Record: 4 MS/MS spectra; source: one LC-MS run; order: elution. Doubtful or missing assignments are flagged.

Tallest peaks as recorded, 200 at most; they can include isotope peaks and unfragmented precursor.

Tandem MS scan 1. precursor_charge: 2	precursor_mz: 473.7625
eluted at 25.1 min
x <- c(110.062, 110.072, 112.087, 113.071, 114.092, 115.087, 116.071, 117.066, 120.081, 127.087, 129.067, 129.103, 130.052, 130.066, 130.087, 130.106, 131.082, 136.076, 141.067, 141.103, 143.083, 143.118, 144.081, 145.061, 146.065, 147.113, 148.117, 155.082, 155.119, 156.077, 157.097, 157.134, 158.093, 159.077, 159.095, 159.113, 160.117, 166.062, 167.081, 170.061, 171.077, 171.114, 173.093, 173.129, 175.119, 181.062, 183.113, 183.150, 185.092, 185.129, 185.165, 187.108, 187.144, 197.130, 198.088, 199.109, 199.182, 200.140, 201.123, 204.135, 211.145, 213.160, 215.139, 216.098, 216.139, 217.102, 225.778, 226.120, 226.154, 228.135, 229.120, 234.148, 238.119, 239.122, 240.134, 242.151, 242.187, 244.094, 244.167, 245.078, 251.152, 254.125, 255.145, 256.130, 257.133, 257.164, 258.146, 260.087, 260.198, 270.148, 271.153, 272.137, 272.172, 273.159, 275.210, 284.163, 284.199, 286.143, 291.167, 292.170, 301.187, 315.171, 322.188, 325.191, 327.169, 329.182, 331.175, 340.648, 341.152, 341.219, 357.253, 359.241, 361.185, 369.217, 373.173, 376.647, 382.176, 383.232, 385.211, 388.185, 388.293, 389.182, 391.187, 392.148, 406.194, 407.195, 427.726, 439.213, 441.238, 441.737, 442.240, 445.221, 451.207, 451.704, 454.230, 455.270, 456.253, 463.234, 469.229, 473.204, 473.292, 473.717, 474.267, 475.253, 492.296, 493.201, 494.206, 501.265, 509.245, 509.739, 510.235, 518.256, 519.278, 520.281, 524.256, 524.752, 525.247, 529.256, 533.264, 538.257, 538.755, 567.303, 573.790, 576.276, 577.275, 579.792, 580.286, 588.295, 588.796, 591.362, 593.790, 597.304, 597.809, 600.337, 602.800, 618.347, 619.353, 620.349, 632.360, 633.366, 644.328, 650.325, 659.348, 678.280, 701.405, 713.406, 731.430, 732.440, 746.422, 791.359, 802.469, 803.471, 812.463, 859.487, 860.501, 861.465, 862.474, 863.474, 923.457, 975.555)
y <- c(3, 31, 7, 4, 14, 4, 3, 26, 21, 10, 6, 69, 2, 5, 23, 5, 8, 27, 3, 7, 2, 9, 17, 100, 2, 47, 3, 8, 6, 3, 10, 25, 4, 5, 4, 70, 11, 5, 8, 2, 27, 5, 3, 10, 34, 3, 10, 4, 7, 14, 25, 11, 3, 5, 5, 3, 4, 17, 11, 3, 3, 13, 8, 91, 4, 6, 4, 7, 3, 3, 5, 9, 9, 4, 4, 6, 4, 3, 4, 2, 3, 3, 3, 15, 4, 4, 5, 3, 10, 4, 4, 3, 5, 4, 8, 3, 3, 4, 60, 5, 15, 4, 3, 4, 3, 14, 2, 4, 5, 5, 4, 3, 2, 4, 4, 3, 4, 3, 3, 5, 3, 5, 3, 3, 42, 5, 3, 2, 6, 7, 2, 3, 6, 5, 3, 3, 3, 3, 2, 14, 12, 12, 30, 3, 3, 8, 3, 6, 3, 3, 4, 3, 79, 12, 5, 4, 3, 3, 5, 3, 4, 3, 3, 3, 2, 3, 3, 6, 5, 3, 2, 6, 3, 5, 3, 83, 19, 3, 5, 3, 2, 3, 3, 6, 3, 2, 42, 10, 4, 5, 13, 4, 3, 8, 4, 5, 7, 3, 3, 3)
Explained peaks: 117.066 a2; 129.103 y1-H2O; 130.087 y1-NH3; 145.061 b2; 146.065 b2 M+1; 147.113 y1; 148.117 y1 M+1; 198.088 b3-H2O; 216.098 b3; 217.102 b3 M+1; 228.135 GAV internal; 275.210 y2; 286.143 AVD internal; 315.171 b4; 388.293 y3; 632.360 y5; 633.366 y5 M+1; 731.430 y6; 802.469 y7; 803.471 y7 M+1; 859.487 y8
Putative peptide: SGAVDELKK, good, 85% or other, speculative, 15%
Mods: none | Theoretical neutral mass: 945.5131 Da | Precursor mass error: -2.8 ppm | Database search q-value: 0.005 | Order not shown by the fragments: D5-E6
Probable co-eluting peptide: SVAAVEDKK [z=2] - 187.108 b2; 258.146 b3; 329.182 b4; 519.278 y4; 618.347 y5

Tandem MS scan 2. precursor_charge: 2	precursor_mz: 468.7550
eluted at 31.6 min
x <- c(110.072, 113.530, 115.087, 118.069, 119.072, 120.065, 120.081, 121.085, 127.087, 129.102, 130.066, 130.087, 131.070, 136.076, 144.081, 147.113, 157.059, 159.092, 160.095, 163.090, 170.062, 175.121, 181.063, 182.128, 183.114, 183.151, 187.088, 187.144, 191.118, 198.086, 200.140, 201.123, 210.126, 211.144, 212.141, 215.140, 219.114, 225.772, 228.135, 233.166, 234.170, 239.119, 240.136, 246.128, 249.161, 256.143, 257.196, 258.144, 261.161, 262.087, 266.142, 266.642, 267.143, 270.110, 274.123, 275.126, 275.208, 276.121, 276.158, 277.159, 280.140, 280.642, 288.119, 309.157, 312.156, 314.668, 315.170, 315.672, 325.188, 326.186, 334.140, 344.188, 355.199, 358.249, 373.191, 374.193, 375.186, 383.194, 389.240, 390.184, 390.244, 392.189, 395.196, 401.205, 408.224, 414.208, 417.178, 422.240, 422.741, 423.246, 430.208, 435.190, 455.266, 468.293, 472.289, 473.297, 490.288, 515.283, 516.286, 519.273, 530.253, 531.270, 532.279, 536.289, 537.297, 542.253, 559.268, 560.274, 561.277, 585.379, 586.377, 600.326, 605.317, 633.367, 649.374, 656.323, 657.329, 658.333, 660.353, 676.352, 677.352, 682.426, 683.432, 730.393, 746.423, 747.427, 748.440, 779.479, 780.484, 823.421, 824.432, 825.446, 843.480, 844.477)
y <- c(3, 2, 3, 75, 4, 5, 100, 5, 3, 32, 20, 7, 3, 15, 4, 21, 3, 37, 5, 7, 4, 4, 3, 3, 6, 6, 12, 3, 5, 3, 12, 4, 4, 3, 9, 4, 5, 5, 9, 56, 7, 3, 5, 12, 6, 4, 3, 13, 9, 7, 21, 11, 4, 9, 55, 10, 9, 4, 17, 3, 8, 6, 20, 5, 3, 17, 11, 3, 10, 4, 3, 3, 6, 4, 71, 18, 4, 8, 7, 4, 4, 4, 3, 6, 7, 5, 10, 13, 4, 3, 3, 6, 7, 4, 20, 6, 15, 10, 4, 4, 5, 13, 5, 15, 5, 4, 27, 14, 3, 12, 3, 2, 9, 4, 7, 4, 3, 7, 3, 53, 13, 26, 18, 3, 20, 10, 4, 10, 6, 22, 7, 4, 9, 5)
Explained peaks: 120.081 F immonium; 121.085 F immonium M+1; 129.102 y1-H2O; 130.087 y1-NH3; 147.113 y1; 233.166 a2; 234.170 a2 M+1; 258.144 y2-H2O; 261.161 b2; 270.110 ADT-H2O internal; 276.158 y2; 277.159 y2 M+1; 288.119 ADT internal; 334.140 FAD internal; 389.240 y3; 401.205 ADTI internal; 435.190 FADT internal; 490.288 y4; 605.317 y5; 676.352 y6; 677.352 y6 M+1; 823.421 y7
Putative peptide: LFADTIEK, firm, 99%
Mods: none | Theoretical neutral mass: 935.4964 Da | Precursor mass error: -1.0 ppm | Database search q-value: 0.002 | Order not shown by the fragments: none

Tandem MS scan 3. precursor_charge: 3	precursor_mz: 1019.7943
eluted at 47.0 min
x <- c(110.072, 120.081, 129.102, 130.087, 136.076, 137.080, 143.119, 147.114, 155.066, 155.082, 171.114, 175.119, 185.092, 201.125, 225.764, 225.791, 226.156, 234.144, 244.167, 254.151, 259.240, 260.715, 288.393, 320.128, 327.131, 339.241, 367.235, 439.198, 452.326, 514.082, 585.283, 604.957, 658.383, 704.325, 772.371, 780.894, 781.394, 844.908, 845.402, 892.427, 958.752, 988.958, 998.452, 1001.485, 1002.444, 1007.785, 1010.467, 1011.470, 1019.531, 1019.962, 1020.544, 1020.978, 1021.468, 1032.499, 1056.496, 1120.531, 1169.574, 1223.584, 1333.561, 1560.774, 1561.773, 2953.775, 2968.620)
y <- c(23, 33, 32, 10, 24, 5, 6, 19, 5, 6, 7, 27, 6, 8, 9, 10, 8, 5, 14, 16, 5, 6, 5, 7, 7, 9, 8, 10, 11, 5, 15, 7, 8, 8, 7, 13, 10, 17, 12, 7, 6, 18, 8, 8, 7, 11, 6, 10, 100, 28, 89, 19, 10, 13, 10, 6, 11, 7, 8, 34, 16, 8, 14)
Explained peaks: no assignments
Putative peptide: unassigned

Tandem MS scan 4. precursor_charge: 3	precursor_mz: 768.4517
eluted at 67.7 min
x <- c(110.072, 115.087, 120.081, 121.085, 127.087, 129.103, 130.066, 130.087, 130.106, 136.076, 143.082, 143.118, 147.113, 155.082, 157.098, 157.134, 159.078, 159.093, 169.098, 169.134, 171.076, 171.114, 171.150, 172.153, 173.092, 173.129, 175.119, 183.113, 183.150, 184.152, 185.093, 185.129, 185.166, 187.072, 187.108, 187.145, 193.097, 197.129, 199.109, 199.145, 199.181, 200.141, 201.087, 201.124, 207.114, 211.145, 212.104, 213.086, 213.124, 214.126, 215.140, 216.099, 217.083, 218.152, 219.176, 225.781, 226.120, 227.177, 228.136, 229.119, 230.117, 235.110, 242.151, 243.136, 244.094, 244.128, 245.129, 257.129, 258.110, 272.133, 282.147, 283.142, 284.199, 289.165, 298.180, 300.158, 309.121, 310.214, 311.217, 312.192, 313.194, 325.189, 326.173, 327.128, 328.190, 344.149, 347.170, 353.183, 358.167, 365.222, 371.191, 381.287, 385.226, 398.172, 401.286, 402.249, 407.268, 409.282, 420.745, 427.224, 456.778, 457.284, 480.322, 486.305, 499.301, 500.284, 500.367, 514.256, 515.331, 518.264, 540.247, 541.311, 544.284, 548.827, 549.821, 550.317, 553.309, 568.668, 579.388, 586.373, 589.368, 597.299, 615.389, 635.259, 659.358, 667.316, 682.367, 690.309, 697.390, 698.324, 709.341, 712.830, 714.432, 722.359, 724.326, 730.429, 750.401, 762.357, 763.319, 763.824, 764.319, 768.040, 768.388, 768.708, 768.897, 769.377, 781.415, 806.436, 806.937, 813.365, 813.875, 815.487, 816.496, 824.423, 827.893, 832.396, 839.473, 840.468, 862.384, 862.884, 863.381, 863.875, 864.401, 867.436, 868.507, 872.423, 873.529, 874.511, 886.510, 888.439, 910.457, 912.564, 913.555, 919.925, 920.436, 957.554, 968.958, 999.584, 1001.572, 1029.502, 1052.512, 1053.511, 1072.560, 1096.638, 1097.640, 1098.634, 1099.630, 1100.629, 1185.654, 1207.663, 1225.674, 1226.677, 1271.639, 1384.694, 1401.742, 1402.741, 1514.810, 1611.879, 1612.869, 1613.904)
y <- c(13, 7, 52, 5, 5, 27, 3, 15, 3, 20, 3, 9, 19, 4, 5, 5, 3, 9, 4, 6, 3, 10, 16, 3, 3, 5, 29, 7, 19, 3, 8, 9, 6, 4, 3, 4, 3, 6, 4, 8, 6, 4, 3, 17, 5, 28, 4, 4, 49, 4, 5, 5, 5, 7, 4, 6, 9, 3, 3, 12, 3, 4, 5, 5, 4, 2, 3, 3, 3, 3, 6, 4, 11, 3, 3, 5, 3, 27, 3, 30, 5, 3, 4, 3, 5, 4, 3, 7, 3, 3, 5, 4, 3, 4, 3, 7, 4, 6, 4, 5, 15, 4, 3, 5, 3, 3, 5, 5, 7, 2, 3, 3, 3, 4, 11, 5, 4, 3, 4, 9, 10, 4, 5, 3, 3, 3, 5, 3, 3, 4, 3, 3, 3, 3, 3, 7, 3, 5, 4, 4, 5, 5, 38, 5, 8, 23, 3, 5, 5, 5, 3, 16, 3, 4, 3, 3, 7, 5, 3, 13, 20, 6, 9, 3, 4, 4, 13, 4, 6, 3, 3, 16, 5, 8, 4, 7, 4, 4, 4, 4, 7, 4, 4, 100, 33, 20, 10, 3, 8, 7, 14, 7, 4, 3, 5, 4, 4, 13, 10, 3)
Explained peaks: 143.118 a2; 171.114 b2; 175.119 y1; 284.199 b3; 401.286 y3; 541.311 y10-NH3²⁺; 549.821 y10²⁺; 550.317 y10²⁺ M+1; 589.368 y5; 806.436 y15²⁺; 806.937 y15²⁺ M+1; 873.529 y8; 1001.572 y9; 1185.654 y11; 1401.742 y13; 1402.741 y13 M+1; 1514.810 y14; 1611.879 y15; 1612.869 y15 M+1
Putative peptide: GLIPLVVPLSESPQGNLTSLLR, fair, 80% or other, speculative, 20%

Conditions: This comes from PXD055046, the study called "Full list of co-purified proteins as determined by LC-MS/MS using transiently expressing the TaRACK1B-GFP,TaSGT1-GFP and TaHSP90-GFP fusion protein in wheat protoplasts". Biological source: Triticum aestivum. GFP-tagged wheat proteins TaRACK1B, TaSGT1 and TaHSP90 were transiently expressed in wheat protoplasts and immunoprecipitated to identify their co-purifying interacting proteins by LC-MS/MS. Each run holds the pull-down of one bait protein. Protoplasts harvested 16 h after transfection, lysed, immunoprecipitated on beads, glycine elution; SDS lysis, overnight trypsin digestion, C18 desalting; nanoLC (Easy nLC) Q Exactive LC-MS/MS, data-dependent acquisition. The sample: material: protoplasts; genotype: transient expression of TaSGT1-GFP; treatment: bait TaSGT1-GFP; time: 16 h after transfection; extract: immunoprecipitation eluate. The proteins had been digested by trypsin. Frag. method: HCD.